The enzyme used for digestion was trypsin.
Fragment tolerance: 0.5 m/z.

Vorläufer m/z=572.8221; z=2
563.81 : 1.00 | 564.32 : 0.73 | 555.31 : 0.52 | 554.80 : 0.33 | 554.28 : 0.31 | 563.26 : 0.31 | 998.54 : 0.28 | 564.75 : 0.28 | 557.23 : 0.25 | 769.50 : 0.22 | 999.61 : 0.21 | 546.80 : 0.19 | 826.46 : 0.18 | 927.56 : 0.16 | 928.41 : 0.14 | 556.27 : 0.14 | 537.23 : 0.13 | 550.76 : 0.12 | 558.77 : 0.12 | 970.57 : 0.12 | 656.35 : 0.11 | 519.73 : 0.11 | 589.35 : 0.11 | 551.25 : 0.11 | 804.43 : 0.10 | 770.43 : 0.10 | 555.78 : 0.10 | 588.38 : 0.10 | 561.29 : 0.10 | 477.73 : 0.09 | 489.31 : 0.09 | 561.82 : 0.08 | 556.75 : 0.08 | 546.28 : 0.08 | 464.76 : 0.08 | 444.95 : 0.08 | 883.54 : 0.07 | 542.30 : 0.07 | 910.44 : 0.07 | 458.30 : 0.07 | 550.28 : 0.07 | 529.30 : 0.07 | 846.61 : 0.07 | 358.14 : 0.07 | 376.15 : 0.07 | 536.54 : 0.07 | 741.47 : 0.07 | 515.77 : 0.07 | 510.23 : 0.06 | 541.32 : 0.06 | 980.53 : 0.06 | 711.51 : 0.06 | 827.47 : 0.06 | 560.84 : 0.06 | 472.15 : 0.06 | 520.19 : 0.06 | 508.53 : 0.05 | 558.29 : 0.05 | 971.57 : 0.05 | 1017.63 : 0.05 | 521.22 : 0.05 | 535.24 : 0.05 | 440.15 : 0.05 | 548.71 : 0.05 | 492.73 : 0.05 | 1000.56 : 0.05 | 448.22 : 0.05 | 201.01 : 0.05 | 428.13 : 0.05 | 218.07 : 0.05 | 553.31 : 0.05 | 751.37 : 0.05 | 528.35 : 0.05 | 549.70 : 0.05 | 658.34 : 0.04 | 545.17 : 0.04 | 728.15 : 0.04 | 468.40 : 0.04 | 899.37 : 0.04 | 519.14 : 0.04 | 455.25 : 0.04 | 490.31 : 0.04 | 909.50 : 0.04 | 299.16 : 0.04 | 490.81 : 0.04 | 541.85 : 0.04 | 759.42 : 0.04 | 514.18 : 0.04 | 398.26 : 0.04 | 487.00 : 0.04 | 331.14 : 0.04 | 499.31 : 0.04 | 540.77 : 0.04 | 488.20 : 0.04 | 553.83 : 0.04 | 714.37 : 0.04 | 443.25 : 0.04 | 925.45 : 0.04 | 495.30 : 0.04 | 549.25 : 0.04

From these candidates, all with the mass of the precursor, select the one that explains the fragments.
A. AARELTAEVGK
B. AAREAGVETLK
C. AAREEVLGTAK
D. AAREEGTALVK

The answer is C. Matches (b and y ions) = 7 for A, 10 for B, 15 for C and 10 for D.

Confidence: near certain, 99%
Assignments: 218.07 = y2; 299.16 = b3; 376.15 = y4; 489.31 = y5; 537.23 = y10++; 557.23 = b5; 558.29 = b5 M+1; 563.81 = precursor-H2O++; 588.38 = y6; 656.35 = b6; 751.37 = b7-H2O; 769.50 = b7; 770.43 = b7 M+1; 826.46 = b8; 827.47 = b8 M+1; 909.50 = b9-H2O; 910.44 = b9-NH3; 927.56 = b9; 970.57 = a10; 980.53 = b10-H2O; 998.54 = b10; 999.61 = b10 M+1